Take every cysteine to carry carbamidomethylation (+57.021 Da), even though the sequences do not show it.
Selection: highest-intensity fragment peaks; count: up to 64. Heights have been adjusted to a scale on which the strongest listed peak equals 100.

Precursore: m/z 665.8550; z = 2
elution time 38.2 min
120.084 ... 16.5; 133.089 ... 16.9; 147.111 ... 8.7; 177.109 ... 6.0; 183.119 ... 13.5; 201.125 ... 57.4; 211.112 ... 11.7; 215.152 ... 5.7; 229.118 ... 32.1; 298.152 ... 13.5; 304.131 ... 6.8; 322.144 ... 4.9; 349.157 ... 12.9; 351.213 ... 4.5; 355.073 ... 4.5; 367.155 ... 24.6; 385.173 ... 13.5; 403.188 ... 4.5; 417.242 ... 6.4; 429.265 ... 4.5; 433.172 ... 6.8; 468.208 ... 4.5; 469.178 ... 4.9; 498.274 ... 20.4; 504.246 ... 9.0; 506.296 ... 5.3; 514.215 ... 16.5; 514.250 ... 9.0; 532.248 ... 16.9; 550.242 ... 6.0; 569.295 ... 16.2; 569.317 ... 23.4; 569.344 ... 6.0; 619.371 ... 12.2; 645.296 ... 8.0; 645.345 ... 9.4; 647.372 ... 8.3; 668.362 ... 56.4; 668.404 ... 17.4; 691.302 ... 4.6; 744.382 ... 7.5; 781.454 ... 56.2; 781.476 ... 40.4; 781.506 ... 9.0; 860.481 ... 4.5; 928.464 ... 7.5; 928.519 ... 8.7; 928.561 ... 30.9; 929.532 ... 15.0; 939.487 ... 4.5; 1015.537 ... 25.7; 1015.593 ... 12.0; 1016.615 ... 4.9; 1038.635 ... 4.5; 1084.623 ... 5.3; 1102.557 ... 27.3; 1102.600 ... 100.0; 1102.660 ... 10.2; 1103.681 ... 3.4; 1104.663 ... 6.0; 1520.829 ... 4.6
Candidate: EVSSFLVAFGFK [almost certain, 99%]
Mods: none
Formula: C65H95N13O17
Error: -1.1 ppm
Share of listed intensity explained: 40%
Bond coverage: 6 of 11
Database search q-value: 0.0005
Precursor neutral mass: 1329.695 Da
Identified fragments:
120.084 ... 16.5 (F immonium); 133.089 ... 16.9 (?); 147.111 ... 8.7 (y1+); 177.109 ... 6.0 (?); 183.119 ... 13.5 (?); 201.125 ... 57.4 (a2+); 211.112 ... 11.7 (?); 215.152 ... 5.7 (?); 229.118 ... 32.1 (b2+); 298.152 ... 13.5 (?); 304.131 ... 6.8 (?); 322.144 ... 4.9 (?); 349.157 ... 12.9 (?); 351.213 ... 4.5 (?); 355.073 ... 4.5 (?); 367.155 ... 24.6 (?); 385.173 ... 13.5 (b4-H2O+); 403.188 ... 4.5 (b4+); 417.242 ... 6.4 (?); 429.265 ... 4.5 (?); 433.172 ... 6.8 (?); 468.208 ... 4.5 (?); 469.178 ... 4.9 (?); 498.274 ... 20.4 (y4+); 504.246 ... 9.0 (?); 506.296 ... 5.3 (?); 514.215 ... 16.5 (?); 514.250 ... 9.0 (?); 532.248 ... 16.9 (b5-H2O+); 550.242 ... 6.0 (b5+); 569.295 ... 16.2 (?); 569.317 ... 23.4 (y5+); 569.344 ... 6.0 (?); 619.371 ... 12.2 (?); 645.296 ... 8.0 (?); 645.345 ... 9.4 (?); 647.372 ... 8.3 (?); 668.362 ... 56.4 (?); 668.404 ... 17.4 (?); 691.302 ... 4.6 (?); 744.382 ... 7.5 (b7-H2O+); 781.454 ... 56.2 (y7+); 781.476 ... 40.4 (?); 781.506 ... 9.0 (?); 860.481 ... 4.5 (?); 928.464 ... 7.5 (?); 928.519 ... 8.7 (y8+); 928.561 ... 30.9 (?); 929.532 ... 15.0 (?); 939.487 ... 4.5 (?); 1015.537 ... 25.7 (?); 1015.593 ... 12.0 (?); 1016.615 ... 4.9 (?); 1038.635 ... 4.5 (?); 1084.623 ... 5.3 (?); 1102.557 ... 27.3 (?); 1102.600 ... 100.0 (y10+); 1102.660 ... 10.2 (?); 1103.681 ... 3.4 (?); 1104.663 ... 6.0 (?); 1520.829 ... 4.6 (?)

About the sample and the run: The sample was sourced from Opisthorchis viverrini. 15k EVs trypsin-shaved for surface peptides; sonicated to release cargo; pellet solubilised in Triton X-100/SDS for membrane proteins; SDS-PAGE in-gel digestion; Zip-Tip desalting; nanoLC C18 3-40% acetonitrile gradient; TripleTOF 6600 positive-mode IDA. Conditions of this sample: material: extracellular vesicles pelleting at 15,000 g (microvesicles); extract: EV cargo (luminal) proteins. The proteins were cleaved with trypsin. The spectra were recorded on TripleTOF 6600.